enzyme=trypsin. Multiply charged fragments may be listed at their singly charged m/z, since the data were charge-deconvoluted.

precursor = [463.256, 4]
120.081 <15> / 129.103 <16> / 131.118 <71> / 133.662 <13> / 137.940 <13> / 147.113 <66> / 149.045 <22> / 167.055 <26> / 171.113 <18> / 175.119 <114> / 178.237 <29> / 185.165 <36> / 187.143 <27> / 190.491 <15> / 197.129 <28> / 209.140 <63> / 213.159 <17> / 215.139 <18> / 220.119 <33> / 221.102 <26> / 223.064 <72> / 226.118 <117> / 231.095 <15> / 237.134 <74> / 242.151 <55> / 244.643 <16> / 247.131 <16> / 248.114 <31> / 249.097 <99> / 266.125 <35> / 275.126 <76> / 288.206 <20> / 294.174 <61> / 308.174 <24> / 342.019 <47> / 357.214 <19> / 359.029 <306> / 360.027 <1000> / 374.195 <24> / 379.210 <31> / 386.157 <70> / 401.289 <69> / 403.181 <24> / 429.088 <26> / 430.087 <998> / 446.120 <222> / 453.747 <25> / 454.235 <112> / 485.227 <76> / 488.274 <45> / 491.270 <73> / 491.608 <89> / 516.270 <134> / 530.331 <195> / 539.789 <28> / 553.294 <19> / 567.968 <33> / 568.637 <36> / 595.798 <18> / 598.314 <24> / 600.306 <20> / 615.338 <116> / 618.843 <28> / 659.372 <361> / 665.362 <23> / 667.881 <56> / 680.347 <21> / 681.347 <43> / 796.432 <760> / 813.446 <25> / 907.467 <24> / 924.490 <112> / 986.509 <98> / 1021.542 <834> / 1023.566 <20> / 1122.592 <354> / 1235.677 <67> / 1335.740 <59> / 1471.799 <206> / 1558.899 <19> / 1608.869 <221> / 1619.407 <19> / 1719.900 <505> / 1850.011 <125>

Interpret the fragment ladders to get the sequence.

Neutral mass 1848.995 Da (precursor m/z 463.256, 4+).

Take water plus a proton (19.018) as the start and read the y series from the C-terminus:
y1 175.119: +156.101 = R
y2 288.206: +113.087 = L/I
y3 401.289: +113.083 = L/I
y4 530.331: +129.042 = E
y5 659.372: +129.041 = E
y6 796.432: +137.060 = H
y7 924.490: +128.058 = Q
y8 1021.542: +97.052 = P
y9 1122.592: +101.050 = T
y10 1235.677: +113.085 = L/I
y12 1471.799: +236.122 = a gap, perhaps H + V
y13 1608.869: +137.070 = H
From the last y ion up to MH+: 241.13 = a gap, perhaps L/I + Q

Series: b; read from: N-terminus; start: a proton (1.007):
b2 242.151: +241.144 = a gap, perhaps L/I + Q
b3 379.210: +137.059 = H
b4 516.270: +137.060 = H
b5 615.338: +99.068 = V

Together the steps give {241.144}HHVLTPQHEELLR, with each open stretch written as its mass. Mass does not tell L from I, so L stands for either.

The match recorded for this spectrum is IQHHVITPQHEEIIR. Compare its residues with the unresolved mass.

IQ weighs 241.143, for the gap of 241.144.
Total: 1848.996 Da calculated, 1848.995 Da from the precursor.

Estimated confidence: near certain, 99%
Fragment ions:
1021.542 y8+
796.432 y6+
1719.900 y14-NH3+
659.372 y5+
1122.592 y9+
1608.869 y13+
1471.799 y12+
530.331 y4+
516.270 b4+
1850.011 parent+
226.118 int(PQ)
615.338 b5+
175.119 y1+
924.490 y7+
454.235 y7-NH3++
491.608 y12+++ iso1
275.126 int(HH)
237.134 int(HV)
491.270 y12+++
401.289 y3+
1235.677 y10+
209.140 int(HV-CO)
667.881 y11++
242.151 b2+
488.274 a4+
185.165 int(VI-CO)
266.125 int(QH)
379.210 b3+
197.129 int(IT-H2O)
187.143 int(IT-CO)
453.747 y7-H2O++
308.174 b5++
598.314 b5-NH3+
907.467 y7-NH3+
374.195 int(HHV)
288.206 y2+
553.294 y9-NH3++
215.139 int(IT)
213.159 int(VI)
247.131 int(HH-CO)